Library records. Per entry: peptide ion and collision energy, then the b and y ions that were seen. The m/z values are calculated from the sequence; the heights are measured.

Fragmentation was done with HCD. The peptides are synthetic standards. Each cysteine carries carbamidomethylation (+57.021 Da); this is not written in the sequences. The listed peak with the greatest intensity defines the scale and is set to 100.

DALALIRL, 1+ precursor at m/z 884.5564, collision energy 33
187.071;5 "b2"
288.203;10 "y2"
300.155;39 "b3"
371.193;88 "b4"
401.287;6 "y3"
484.277;48 "b5"
514.371;4 "y4"
585.408;4 "y5"
597.361;7 "b6"
698.492;3 "y6"
753.462;20 "b7"
769.529;100 "y7"

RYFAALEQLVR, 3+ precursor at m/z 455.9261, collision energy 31
175.119;33 "y1"
274.187;18 "y2"
305.161;5 "b5^2+"
387.271;27 "y3"
467.240;12 "b3"
515.330;59 "y4"
538.277;33 "b4"
609.314;100 "b5"
644.373;57 "y5"
722.398;33 "b6"
757.457;15 "y6"
851.441;9 "b7"
979.500;4 "b8"

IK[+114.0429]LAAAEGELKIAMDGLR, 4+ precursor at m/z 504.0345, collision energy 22
230.629;2 "y4^2+"
270.679;1 "b4^2+"
296.150;4 "y5^2+"
306.197;4 "b5^2+"
331.668;1 "y6^2+"
341.716;11 "b6^2+"
345.224;7 "y3"
356.229;3 "b2"
401.557;3 "y11^3+"
406.237;8 "b7^2+"
434.748;3 "b8^2+"
444.571;4 "y12^3+"
452.258;5 "y8^2+"
460.251;17 "y4"
468.250;6 "y13^3+"
469.313;1 "b3"
491.929;1 "y14^3+"
499.269;1 "b9^2+"
508.800;15 "y9^2+"
540.350;6 "b4"
553.303;1 "y16^3+"
573.321;11 "y10^2+"
591.292;10 "y5"
601.832;100 "y11^2+"
611.388;34 "b5"
619.859;2 "b11^2+"
634.016;2 "y17^3+"
662.329;5 "y6"
666.353;41 "y12^2+"
676.401;7 "b12^2+"
682.425;35 "b6"
701.872;12 "y13^2+"
711.919;12 "b13^2+"
737.390;5 "y14^2+"
775.413;4 "y7"
777.440;1 "b14^2+"
811.467;5 "b7"
868.489;2 "b8"
1110.615;2 "b10"

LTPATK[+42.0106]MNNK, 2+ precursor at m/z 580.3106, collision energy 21
215.139;7 "b2"
473.245;100 "y8^2+"
523.769;3 "y9^2+"
777.392;2 "y6"
945.482;14 "y8"

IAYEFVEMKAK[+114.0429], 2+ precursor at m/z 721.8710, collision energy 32
185.128;40 "b2"
261.156;4 "y1"
348.192;20 "b3"
460.288;34 "y3"
477.234;11 "b4"
591.328;44 "y4"
624.303;3 "b5"
629.810;3 "y9^2+"
720.371;75 "y5"
819.439;73 "y6"
966.508;100 "y7"
1095.550;53 "y8"
1258.614;38 "y9"
1329.651;18 "y10"

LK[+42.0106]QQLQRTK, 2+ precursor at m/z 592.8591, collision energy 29
147.113;8 "y1"
248.160;8 "y2"
284.197;66 "b2"
404.262;18 "y3"
412.255;13 "b3"
451.264;12 "y7^2+"
469.283;6 "b7^2+"
519.806;3 "b8^2+"
532.320;27 "y4"
536.317;53 "y8^2+"
540.314;9 "b4"
645.404;23 "y5"
653.398;7 "b5"
773.463;41 "y6"
781.457;2 "b6"
901.521;100 "y7"
937.558;9 "b7"
1038.605;3 "b8"